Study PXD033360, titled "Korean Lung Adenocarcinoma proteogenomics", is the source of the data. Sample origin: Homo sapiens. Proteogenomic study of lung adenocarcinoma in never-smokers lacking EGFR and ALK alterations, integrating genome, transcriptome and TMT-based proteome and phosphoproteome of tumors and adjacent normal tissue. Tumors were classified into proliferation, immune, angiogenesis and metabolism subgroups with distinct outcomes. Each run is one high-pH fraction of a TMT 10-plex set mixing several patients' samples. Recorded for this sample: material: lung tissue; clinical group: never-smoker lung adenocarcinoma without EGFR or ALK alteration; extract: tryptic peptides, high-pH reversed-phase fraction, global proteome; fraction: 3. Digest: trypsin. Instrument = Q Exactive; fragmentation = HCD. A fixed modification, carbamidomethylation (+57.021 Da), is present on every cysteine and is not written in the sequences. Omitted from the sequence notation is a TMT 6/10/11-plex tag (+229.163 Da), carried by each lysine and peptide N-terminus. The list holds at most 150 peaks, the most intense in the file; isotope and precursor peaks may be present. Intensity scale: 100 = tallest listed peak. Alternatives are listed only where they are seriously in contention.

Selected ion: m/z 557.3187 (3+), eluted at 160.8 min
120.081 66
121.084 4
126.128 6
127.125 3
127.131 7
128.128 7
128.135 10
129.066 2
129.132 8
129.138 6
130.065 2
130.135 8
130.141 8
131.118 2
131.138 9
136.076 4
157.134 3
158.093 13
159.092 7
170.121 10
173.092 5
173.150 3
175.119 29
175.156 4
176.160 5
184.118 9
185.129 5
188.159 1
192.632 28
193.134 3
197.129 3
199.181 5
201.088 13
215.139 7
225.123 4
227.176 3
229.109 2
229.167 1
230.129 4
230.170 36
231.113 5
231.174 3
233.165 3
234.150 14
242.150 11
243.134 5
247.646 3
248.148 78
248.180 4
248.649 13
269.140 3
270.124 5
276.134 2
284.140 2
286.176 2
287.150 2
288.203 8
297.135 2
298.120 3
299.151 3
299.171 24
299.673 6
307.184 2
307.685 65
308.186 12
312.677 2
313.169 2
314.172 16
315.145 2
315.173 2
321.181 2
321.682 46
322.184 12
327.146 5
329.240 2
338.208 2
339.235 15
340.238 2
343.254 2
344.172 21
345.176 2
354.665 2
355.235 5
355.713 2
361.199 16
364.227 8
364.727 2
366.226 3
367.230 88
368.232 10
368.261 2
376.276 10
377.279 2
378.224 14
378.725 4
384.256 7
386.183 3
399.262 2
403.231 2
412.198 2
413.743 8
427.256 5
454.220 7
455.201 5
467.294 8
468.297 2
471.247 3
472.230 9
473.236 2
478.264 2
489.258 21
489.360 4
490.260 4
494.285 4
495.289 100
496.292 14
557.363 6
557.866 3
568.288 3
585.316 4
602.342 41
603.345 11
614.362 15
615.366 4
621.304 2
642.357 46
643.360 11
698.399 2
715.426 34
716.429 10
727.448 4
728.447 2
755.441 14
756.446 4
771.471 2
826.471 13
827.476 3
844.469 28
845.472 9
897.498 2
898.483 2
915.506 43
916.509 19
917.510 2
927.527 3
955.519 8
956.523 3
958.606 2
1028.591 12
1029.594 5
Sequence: HQFLAEILQWR, 0.99
Mods: only the fixed ones
Error: +2.4 ppm
Explained intensity: 78%
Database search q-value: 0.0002
Protein: Disco-interacting protein 2 homolog B (DIP2B, Q9P265)
Protein positions: 988-998
Species: Homo sapiens
Ions assigned: 175.119 (y1); 361.199 (y2); 489.258 (y3); 602.342 (y4); 715.426 (y5); 844.469 (y6); 915.506 (y7); 1028.591 (y8); 367.230 (b1); 184.118 (b1++); 495.289 (b2); 248.148 (b2++); 642.357 (b3); 321.682 (b3++); 755.441 (b4); 378.224 (b4++); 826.471 (b5); 413.743 (b5++); 955.519 (b6); 478.264 (b6++); 158.093 (y1-NH3); 344.172 (y2-NH3); 471.247 (y3-H2O); 472.230 (y3-NH3); 585.316 (y4-NH3); 698.399 (y5-NH3); 897.498 (y7-H2O); 898.483 (y7-NH3); 312.677 (b3-H2O++); 313.169 (b3-NH3++); 339.235 (a1); 467.294 (a2); 614.362 (a3); 727.448 (a4); 927.527 (a6); 157.134 (internal LA-CO); 173.092 (internal AE-CO); 185.129 (internal LA); 199.181 (internal IL-CO); 201.088 (internal AE); 215.139 (internal EI-CO); 225.123 (internal EI-H2O); 227.176 (internal IL); 242.150 (internal LQ); 243.134 (internal EI); 276.134 (internal QF); 287.150 (internal QW-CO); 314.172 (internal LAE); 315.145 (internal QW); 355.235 (internal ILQ); 427.256 (internal LAEI); 120.081 (immonium F); 159.092 (immonium W); 230.170 (whole tag); 126.128 (reporter ion); 127.125 (reporter ion); 127.131 (reporter ion); 128.128 (reporter ion); 128.135 (reporter ion); 129.132 (reporter ion); 129.138 (reporter ion); 130.135 (reporter ion); 130.141 (reporter ion); 131.138 (reporter ion); 121.084 (immonium F 13C); 231.174 (whole tag 13C); 248.649 (b2++ 13C); 315.173 (internal LAE 13C); 322.184 (b3++ 13C); 340.238 (a1 13C); 345.176 (y2-NH3 13C); 368.232 (b1 13C); 378.725 (b4++ 13C); 468.297 (a2 13C); 473.236 (y3-NH3 13C); 490.260 (y3 13C); 496.292 (b2 13C); 603.345 (y4 13C); 615.366 (a3 13C); 643.360 (b3 13C); 716.429 (y5 13C); 728.447 (a4 13C); 756.446 (b4 13C); 827.476 (b5 13C); 845.472 (y6 13C); 916.509 (y7 13C); 917.510 (y7 13C2); 956.523 (b6 13C); 1029.594 (y8 13C)